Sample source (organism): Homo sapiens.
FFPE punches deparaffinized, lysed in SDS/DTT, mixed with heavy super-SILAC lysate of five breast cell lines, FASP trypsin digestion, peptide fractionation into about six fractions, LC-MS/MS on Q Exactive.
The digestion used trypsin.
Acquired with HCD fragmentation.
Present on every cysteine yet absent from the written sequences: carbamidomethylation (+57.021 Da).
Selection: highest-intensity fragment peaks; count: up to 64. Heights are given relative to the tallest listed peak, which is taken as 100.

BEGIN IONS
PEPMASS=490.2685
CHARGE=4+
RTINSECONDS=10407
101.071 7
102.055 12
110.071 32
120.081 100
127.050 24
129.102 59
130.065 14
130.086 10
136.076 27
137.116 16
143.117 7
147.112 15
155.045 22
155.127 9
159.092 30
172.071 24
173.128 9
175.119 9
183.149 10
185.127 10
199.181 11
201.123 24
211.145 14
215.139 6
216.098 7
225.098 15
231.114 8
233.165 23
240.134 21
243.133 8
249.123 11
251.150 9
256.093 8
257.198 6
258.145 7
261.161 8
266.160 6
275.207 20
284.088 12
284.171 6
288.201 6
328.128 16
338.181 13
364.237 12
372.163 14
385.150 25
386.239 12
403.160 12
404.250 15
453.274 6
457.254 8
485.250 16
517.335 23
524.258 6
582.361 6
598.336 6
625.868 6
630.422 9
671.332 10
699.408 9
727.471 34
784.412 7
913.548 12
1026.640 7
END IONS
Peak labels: {"147.112": "y(1)", "275.207": "y(2)", "404.250": "y(3)", "517.335": "y(4)", "630.422": "y(5)", "727.471": "y(6)", "364.237": "y(6)++", "913.548": "y(7)", "1026.640": "y(8)", "582.361": "y(9)++", "625.868": "y(10)++", "699.408": "y(11)++", "172.071": "b(2)", "129.102": "y(1)-H2O", "130.086": "y(1)-NH3", "257.198": "y(2)-H2O", "386.239": "y(3)-H2O", "155.045": "b(2)-NH3", "284.088": "b(3)-NH3", "183.149": "internal-PL-CO", "211.145": "internal-PL", "215.139": "internal-IE-CO", "225.098": "internal-SH", "233.165": "internal-FL-CO", "240.134": "internal-EK-H2O", "243.133": "internal-IE", "251.150": "internal-HL", "258.145": "internal-EK", "261.161": "internal-FL", "338.181": "internal-SHL", "372.163": "internal-FSH", "453.274": "internal-PLIE", "485.250": "internal-LFSH", "524.258": "internal-SHLW", "102.055": "E immonium", "110.071": "H immonium", "120.081": "F immonium", "159.092": "W immonium"}
First choice: GNEFLFSHLWPLIEKK
Est. probability: 0.99
Modifications: none
Formula: C95H140N22O23
Calculated monoisotopic mass: 1957.0462 Da
Precursor mass error: -0.7 ppm
Backbone bonds with an ion: 12 of 15
Protein match: Isoamyl acetate-hydrolyzing esterase 1 homolog (IAH1, Q2TAA2)
Location: 204-219
Organism: Homo sapiens
Neutral mass: 1957.045 Da